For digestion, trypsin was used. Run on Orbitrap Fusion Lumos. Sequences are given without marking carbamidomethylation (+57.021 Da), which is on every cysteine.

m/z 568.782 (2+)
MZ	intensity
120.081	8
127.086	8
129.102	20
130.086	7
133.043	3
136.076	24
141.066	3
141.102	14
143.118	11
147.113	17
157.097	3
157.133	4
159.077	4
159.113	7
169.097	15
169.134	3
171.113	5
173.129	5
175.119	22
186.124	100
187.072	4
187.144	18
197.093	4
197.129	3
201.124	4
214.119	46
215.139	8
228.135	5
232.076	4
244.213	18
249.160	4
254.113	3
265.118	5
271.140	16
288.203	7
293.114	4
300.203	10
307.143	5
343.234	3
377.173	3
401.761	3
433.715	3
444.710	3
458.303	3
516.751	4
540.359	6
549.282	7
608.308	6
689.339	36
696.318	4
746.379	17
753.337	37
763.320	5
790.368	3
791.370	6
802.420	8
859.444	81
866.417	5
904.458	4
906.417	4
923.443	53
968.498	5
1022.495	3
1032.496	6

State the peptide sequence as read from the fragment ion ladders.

Taking the precursor at m/z 568.782 with its charge of 2+, we get a neutral mass of 1135.549 Da.

y series from the C-terminal end, starting value H2O + H+ (19.018):
y1 175.119: +156.101 = R
y2 288.203: +113.084 = L/I
y4 549.282: +261.079 = possibly C(+57.02) + T, or M(+15.99) + N (order not shown)
y5 696.318: +147.036 = M(+15.99)
y6 753.337: +57.019 = G
y7 866.417: +113.080 = L/I
y8 923.443: +57.026 = G
Gap between the last y ion and the whole peptide (MH+): 213.11 = possibly G + R, or N + V (order not shown)

b series, read from the N-terminus, beginning at a proton (1.007):
b2 214.119: +213.112 = possibly G + R, or N + V (order not shown)
b3 271.140: +57.021 = G

Together the steps give <213.112>GLGM(ox)<261.079>LR, with each open stretch written as its mass. L stands for leucine or isoleucine, which have the same mass.

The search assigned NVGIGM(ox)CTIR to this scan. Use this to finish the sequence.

213.112 Da is NV, whose residues add up to 213.111.
261.079 Da is C(cam)T, whose residues add up to 261.078.
Calculated mass 1135.548 Da; observed 1135.549 Da.

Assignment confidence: near certain, 99%
Peak annotations: 175.119 = y1, 288.203 = y2, 549.282 = y4, 696.318 = y5, 753.337 = y6, 377.173 = y6(2+), 866.417 = y7, 433.715 = y7(2+), 923.443 = y8, 214.119 = b2, 271.140 = b3, 689.339 = y6-64, 802.420 = y7-64, 859.444 = y8-64, 906.417 = y8-17, 197.093 = b2-17, 254.113 = b3-17, 186.124 = a2, 129.102 = int VG-28, 143.118 = int GI-28, 157.097 = int VG, 171.113 = int GI, 187.144 = int TI-28, 197.129 = int TI-18, 215.139 = int TI, 228.135 = int GIG, 133.043 = imm C(cam)